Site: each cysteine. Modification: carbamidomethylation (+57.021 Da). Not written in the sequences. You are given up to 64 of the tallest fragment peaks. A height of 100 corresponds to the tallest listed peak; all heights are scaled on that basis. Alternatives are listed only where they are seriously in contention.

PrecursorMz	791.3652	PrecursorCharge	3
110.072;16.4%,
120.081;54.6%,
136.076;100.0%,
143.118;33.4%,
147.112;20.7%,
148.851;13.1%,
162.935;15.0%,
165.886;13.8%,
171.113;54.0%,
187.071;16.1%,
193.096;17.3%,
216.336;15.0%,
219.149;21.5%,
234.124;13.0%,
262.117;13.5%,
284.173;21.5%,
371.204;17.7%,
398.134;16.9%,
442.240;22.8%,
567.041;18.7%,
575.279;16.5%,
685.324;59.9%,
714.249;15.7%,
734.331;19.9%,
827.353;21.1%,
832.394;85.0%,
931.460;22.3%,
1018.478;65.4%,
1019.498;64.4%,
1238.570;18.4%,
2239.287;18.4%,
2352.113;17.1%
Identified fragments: 136.076 imm. Y; 832.394 y7; 1018.478 y9; 1019.498 b11; 685.324 y6; 120.081 imm. F; 171.113 b2; 143.118 a2; 442.240 y4; 931.460 y8; 284.173 y2; 827.353 y16^2; 147.112 y1; 734.331 y14^2; 1238.570 y11; 371.204 y3; 110.072 imm. H; 187.071 internal GE; 262.117 internal NF; 234.124 internal NF-28
What it could be: {"VATSNFVGEGGDGYSVFNEASHK": 0.99}
Mods: none
Elemental formula: C103H150N28O37
Monoisotopic mass: 2371.0717 Da
Mass error: +0.9 ppm
Intensity explained: 79%
Bonds covered: 13 of 22
Order not shown by the fragments: V1-A2, T3-V7, G8-E9, G13-Y14, N18-E19

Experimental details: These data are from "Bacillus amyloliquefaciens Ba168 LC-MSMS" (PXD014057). Species sampled: Bacillus amyloliquefaciens. Shotgun proteomic profiling of the secreted proteins of the biocontrol strain Bacillus amyloliquefaciens Ba168 to identify antimicrobial proteins active against apple blue mold (Penicillium expansum). A single culture supernatant protein sample was analysed; no comparative groups. The sample was digested using trypsin. Acquired on Q Exactive.